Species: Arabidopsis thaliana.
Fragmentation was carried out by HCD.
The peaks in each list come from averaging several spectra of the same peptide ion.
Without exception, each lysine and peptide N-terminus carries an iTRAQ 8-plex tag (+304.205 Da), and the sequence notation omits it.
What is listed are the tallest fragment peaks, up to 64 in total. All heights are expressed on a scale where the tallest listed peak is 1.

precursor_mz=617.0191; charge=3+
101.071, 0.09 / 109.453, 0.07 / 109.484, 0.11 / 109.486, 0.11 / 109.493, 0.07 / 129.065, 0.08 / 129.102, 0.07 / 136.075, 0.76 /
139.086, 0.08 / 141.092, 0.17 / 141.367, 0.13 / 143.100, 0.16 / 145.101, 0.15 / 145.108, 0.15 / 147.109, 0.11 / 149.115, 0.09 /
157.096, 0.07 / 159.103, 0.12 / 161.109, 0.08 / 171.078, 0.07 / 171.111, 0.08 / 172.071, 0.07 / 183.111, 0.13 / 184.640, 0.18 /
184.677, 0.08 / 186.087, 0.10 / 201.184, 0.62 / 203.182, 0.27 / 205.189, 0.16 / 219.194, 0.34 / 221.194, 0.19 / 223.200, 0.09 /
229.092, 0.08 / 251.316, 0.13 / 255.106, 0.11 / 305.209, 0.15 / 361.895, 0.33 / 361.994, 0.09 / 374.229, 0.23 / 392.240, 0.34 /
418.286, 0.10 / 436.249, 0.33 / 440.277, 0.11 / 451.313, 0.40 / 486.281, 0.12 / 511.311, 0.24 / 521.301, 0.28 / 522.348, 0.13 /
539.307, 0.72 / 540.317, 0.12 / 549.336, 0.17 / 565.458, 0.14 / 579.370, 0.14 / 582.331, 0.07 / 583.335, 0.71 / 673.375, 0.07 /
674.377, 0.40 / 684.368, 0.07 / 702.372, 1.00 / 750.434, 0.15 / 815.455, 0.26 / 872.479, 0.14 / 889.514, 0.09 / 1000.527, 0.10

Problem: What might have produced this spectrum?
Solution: SFYLGQVGNGAK
Reliability: 0.99

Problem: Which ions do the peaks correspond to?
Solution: 101.071 [Q immonium], 129.065 [internal-GA], 129.102 [internal-VG-CO], 136.075 [Y immonium], 157.096 [internal-VG], 171.111 [internal-LG], 172.071 [internal-GN], 186.087 [internal-GQ], 229.092 [internal-GNG], 305.209 [tag ion], 392.240 [b1], 451.313 [y1], 511.311 [a2], 521.301 [b2-H2O], 522.348 [y2], 539.307 [b2], 540.317 [b2 isotope], 579.370 [y3], 674.377 [a3], 702.372 [b3], 750.434 [y5], 815.455 [b4], 872.479 [b5], 1000.527 [b6]

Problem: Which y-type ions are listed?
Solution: y1, y2, y3 and y5.

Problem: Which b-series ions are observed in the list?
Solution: b1, b2, b3, b4, b5 and b6.

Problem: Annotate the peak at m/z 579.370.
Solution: Peak at m/z 579.370, assigned y3: the last 3 residues (GAK), charge 1+.